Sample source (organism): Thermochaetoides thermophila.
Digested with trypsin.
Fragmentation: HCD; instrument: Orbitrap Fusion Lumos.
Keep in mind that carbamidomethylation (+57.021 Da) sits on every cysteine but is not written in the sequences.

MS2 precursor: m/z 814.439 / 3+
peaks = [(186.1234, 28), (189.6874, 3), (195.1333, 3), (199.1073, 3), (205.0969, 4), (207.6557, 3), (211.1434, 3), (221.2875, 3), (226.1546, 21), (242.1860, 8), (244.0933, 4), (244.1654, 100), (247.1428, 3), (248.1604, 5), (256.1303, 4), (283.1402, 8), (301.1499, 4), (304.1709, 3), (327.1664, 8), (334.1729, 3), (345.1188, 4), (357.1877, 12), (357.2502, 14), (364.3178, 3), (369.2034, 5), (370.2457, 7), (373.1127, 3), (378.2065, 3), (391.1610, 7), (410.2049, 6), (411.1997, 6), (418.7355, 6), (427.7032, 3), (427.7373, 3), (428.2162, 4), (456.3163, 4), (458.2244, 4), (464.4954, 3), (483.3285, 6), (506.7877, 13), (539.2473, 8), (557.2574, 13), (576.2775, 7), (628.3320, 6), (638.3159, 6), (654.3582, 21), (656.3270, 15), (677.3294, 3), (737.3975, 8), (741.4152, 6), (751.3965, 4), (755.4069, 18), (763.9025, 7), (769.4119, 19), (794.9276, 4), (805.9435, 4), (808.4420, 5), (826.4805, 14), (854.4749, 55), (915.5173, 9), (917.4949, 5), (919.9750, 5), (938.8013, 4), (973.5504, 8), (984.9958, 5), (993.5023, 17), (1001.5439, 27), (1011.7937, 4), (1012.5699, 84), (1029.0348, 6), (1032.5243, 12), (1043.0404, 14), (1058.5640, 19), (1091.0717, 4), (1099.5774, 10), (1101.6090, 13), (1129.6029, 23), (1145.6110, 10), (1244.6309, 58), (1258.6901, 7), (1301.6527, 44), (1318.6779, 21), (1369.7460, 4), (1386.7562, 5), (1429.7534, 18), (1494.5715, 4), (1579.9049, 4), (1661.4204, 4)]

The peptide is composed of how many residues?
24 residues in total.

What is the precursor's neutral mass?
2440.295 Da, which is the difference m/z − 1.00728 multiplied by 3.

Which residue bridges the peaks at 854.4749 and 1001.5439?
Here the gap is 147.0690, a match for phenylalanine (F) with its residue mass of 147.0684.

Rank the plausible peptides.
(ac)-ASRPTVTVFGADGKPTGATEVLPK - 99%

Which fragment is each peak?
ion	m/z
int GK	186.12
int PT	199.11
int FG	205.10
int LP	211.14
y2-H2O	226.15
int GAD	244.09
y2	244.17
int VF	247.14
int PTG	256.13
int DGK	301.15
int PTGA	327.17
b3	357.19
y3	357.25
b7-H2O²⁺	369.20
b7²⁺	378.21
int FGAD	391.16
b8-H2O²⁺	418.74
b8²⁺	427.74
int PTGAT	428.22
y4	456.32
y10²⁺	506.79
int PTGATE	557.26
b6	654.36
b7-H2O	737.40
b7	755.41
b15²⁺	763.90
parent-H2O³⁺	808.44
a8	826.48
b8	854.47
y9	915.52
b19-H2O²⁺	919.98
a9	973.55
b20-NH3²⁺	985.00
b20²⁺	993.50
b9	1001.54
y10	1012.57
b21²⁺	1043.04
b10	1058.56
b22-NH3²⁺	1091.07
b22²⁺	1099.58
a11	1101.61
b11	1129.60
b12	1244.63
b13	1301.65
b14	1429.75

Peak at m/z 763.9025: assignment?
At m/z 763.9025 the ion is b15²⁺, which denotes the first 15 residues (ASRPTVTVFGADGKP), charge 2+.